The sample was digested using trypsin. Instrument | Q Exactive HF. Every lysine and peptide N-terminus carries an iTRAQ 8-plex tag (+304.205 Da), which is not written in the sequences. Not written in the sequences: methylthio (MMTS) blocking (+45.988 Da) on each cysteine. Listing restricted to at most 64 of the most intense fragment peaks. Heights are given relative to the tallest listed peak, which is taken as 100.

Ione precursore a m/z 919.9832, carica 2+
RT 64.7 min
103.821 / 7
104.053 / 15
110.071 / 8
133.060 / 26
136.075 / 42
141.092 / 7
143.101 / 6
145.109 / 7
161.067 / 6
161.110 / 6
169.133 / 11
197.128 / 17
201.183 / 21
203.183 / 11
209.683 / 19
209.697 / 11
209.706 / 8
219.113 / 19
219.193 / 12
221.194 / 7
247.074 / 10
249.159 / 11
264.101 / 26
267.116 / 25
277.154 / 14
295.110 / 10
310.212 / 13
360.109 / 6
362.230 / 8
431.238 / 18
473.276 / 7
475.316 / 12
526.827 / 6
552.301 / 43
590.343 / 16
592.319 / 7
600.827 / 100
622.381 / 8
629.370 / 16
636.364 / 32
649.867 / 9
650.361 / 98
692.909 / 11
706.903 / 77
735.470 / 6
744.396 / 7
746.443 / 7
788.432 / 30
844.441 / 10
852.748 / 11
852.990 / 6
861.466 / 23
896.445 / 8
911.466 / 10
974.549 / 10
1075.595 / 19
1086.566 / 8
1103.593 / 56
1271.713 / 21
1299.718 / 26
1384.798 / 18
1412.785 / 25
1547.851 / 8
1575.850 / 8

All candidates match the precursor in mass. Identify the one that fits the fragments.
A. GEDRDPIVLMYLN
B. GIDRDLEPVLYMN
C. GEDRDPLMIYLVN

Choice B, GIDRDLEPVLYMN. The b and y ion matches total 4 for A, 17 for B and 2 for C.

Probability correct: 99%
Explained peaks:
m/z 133.060: y1
m/z 264.101: y2
m/z 362.230: b1
m/z 475.316: b2
m/z 590.343: b3
m/z 746.443: b4
m/z 861.466: b5
m/z 974.549: b6
m/z 1103.593: b7
m/z 552.301: b7(2+)
m/z 600.827: b8(2+)
m/z 1299.718: b9
m/z 650.361: b9(2+)
m/z 1412.785: b10
m/z 706.903: b10(2+)
m/z 1575.850: b11
m/z 788.432: b11(2+)
m/z 247.074: y2-NH3
m/z 844.441: b5-NH3
m/z 1086.566: b7-NH3
m/z 592.319: b8-NH3(2+)
m/z 1075.595: a7
m/z 1271.713: a9
m/z 1384.798: a10
m/z 911.466: precursor-NH3(2+)
m/z 169.133: int(PV-CO)
m/z 197.128: int(PV)
m/z 249.159: int(LY-CO)
m/z 267.116: int(YM-CO)
m/z 277.154: int(LY)
m/z 295.110: int(YM)
m/z 310.212: int(PVL)
m/z 473.276: int(PVLY)
m/z 104.053: Imm-M
m/z 136.075: Imm-Y